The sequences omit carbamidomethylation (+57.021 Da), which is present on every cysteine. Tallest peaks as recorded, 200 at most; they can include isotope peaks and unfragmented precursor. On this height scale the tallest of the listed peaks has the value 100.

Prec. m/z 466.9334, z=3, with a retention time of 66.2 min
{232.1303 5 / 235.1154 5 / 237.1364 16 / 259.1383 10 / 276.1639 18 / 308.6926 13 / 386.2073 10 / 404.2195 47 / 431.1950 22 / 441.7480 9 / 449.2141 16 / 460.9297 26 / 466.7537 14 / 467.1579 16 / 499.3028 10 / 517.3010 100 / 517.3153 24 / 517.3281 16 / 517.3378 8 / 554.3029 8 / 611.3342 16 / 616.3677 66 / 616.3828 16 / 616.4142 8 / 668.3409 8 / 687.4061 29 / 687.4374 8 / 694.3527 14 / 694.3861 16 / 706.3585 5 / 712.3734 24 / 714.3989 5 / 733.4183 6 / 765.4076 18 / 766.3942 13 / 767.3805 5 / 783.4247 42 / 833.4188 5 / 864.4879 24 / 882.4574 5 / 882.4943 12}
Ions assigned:
b2	237.1364
y2-NH3	259.1383
y2	276.1639
y5++	308.6926
y3-H2O	386.2073
y3	404.2195
b9++	441.7480
prec-H2O+++	460.9297
y4-H2O	499.3028
y4	517.3153
b5	554.3029
b6	611.3342
y5	616.3828
y6	687.4061
b7	712.3734
b8-H2O	765.4076
b8	783.4247
b9-H2O	864.4879
b9	882.4943
Likeliest peptide: HVLFGGTAVIQTR
Confidence: 0.99
Mods: none | Calculated mass: 1397.7779 Da | Precursor mass error: +0.3 ppm | Protein: Cation-transporting ATPase (D915_003761, A0A4E0RDJ6)

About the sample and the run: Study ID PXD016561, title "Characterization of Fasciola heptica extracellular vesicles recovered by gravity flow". The sample analysed here came from Fasciola hepatica. Conditions of this sample: material: extracellular vesicles from excretory-secretory products; time: adult stage, 5 h culture; extract: gravity flow dialysis isolation. Protein cleavage by trypsin.